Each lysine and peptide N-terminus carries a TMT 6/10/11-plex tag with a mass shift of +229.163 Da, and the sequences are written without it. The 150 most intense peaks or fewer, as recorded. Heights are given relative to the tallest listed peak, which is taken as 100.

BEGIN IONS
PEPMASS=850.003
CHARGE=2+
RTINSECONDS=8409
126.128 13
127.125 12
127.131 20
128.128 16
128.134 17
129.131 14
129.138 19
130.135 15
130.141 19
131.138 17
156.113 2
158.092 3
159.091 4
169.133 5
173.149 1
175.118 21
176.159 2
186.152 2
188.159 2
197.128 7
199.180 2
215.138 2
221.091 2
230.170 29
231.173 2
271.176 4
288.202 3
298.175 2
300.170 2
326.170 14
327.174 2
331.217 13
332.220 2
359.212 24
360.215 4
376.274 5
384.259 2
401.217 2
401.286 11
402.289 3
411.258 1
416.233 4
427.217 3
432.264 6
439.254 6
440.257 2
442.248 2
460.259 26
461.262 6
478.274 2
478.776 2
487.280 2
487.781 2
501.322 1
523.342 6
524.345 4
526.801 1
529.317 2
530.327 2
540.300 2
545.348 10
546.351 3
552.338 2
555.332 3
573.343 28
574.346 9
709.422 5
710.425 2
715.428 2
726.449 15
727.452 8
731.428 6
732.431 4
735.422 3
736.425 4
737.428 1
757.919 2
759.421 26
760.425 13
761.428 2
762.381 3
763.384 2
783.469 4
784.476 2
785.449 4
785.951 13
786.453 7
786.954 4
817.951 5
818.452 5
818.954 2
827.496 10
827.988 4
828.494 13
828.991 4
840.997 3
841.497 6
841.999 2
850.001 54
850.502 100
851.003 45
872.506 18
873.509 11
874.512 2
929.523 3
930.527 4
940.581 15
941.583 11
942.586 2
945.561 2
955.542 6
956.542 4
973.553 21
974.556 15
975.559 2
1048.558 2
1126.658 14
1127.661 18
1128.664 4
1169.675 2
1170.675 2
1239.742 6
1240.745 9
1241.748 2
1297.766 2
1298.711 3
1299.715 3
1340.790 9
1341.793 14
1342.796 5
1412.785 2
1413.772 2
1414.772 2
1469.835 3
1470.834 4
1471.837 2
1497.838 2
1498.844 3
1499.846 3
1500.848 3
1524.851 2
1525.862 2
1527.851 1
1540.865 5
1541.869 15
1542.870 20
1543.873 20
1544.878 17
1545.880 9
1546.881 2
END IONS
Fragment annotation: 175.118 is y1, 288.202 is y2, 401.286 is y3, 530.327 is y4, 726.449 is y6, 827.496 is y7, 940.581 is y8, 1126.658 is y9, 1239.742 is y10, 1340.790 is y11, 359.212 is b1, 460.259 is b2, 573.343 is b3, 759.421 is b4, 872.506 is b5, 973.553 is b6, 1169.675 is b8, 1298.711 is b9, 158.092 is y1-NH3, 271.176 is y2-NH3, 384.259 is y3-NH3, 709.422 is y6-NH3, 442.248 is b2-H2O, 555.332 is b3-H2O, 955.542 is b6-H2O, 331.217 is a1, 432.264 is a2, 545.348 is a3, 731.428 is a4, 945.561 is a6, 840.997 is precursor-H2O++, 850.001 is precursor++, 169.133 is internal PV-CO, 197.128 is internal PV, 215.138 is internal TL, 298.175 is internal TPV, 300.170 is internal LW, 326.170 is internal PVE, 401.217 is internal TLW, 411.258 is internal LTPV, 427.217 is internal TPVE, 439.254 is internal PVEL, 552.338 is internal PVELL, 159.091 is imm. W, 230.170 is cleaved tag, 126.128 is reporter, 127.125 is reporter, 127.131 is reporter, 128.128 is reporter, 128.134 is reporter, 129.131 is reporter, 129.138 is reporter, 130.135 is reporter, 130.141 is reporter, 131.138 is reporter, 231.173 is cleaved tag iso1, 327.174 is internal PVE iso1, 332.220 is a1 iso1, 360.215 is b1 iso1, 402.289 is y3 iso1, 440.257 is internal PVEL iso1, 461.262 is b2 iso1, 546.351 is a3 iso1, 574.346 is b3 iso1, 710.425 is y6-NH3 iso1, 727.452 is y6 iso1, 732.431 is a4 iso1, 760.425 is b4 iso1, 761.428 is b4 iso2, 841.497 is precursor-H2O++ iso1, 841.999 is precursor-H2O++ iso2, 850.502 is precursor++ iso1, 851.003 is precursor++ iso2, 873.509 is b5 iso1, 874.512 is b5 iso2, 941.583 is y8 iso1, 942.586 is y8 iso2, 956.542 is b6-H2O iso1, 974.556 is b6 iso1, 975.559 is b6 iso2, 1127.661 is y9 iso1, 1128.664 is y9 iso2, 1170.675 is b8 iso1, 1240.745 is y10 iso1, 1241.748 is y10 iso2, 1299.715 is b9 iso1, 1341.793 is y11 iso1, 1342.796 is y11 iso2
Candidate: ETLWLTPVELLR
ID confidence: 0.99
PTMs: only the fixed ones | Calculated mass: 1697.9919 Da | Species: Drosophila melanogaster | Residues the ladder does not order: P7-V8

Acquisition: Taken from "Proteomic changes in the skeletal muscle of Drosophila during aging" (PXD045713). Sample species: Drosophila melanogaster. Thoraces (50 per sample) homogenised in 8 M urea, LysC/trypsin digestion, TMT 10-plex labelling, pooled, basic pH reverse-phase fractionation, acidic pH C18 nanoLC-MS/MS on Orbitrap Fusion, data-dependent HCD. The digestion used trypsin. Acquired on Orbitrap Fusion with HCD.